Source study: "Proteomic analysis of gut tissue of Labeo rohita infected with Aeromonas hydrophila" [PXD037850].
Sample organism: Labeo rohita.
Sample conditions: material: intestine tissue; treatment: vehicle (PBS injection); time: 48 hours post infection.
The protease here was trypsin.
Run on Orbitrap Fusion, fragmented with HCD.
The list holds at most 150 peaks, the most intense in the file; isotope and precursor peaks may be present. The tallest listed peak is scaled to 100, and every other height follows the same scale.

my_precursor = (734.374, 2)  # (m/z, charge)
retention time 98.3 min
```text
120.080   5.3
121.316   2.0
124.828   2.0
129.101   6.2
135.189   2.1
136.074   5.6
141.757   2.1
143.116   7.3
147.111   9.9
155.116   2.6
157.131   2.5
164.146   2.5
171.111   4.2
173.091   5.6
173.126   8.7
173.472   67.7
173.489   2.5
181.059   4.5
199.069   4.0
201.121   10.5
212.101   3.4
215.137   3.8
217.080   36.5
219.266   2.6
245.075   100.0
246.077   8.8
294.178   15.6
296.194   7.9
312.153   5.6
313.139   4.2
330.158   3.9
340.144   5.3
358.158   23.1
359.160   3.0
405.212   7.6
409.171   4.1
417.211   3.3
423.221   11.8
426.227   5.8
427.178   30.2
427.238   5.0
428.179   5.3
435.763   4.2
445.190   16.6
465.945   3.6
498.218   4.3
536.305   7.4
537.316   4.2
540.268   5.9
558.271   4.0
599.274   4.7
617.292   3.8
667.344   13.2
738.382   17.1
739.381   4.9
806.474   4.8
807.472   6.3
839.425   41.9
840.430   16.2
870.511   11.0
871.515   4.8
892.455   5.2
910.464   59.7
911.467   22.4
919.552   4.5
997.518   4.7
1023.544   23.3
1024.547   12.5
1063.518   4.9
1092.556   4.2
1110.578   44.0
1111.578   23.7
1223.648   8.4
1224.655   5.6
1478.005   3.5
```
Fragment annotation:
147.111: y1 +K
294.178: y2 +F
423.221: y3 +E
536.305: y4 +L
667.344: y5 +M
738.382: y6 +A
839.425: y7 +T
910.464: y8 +A
1023.544: y9 +L
1110.578: y10 +S
245.075: b2 +DE
358.158: b3 +L
445.190: b4 +S
558.271: b5 +L
129.101: y1-H2O
405.212: y3-H2O
892.455: y8-H2O
1092.556: y10-H2O
340.144: b3-H2O
427.178: b4-H2O
540.268: b5-H2O
217.080: a2
173.091: AT internal
173.126: LS-CO internal
201.121: LS internal
417.211: TAML internal
120.080: Imm-F
246.077: b2 isotope
359.160: b3 isotope
428.179: b4-H2O isotope
739.381: y6 isotope
840.430: y7 isotope
911.467: y8 isotope
1024.547: y9 isotope
1111.578: y10 isotope
Rank 1: DELSLATAMLEFK - secure
Modifications: none
Elemental formula: C65H106N14O22S
Intensity explained: 72%
Bonds covered: 11 of 12
Neutral mass: 1466.733 Da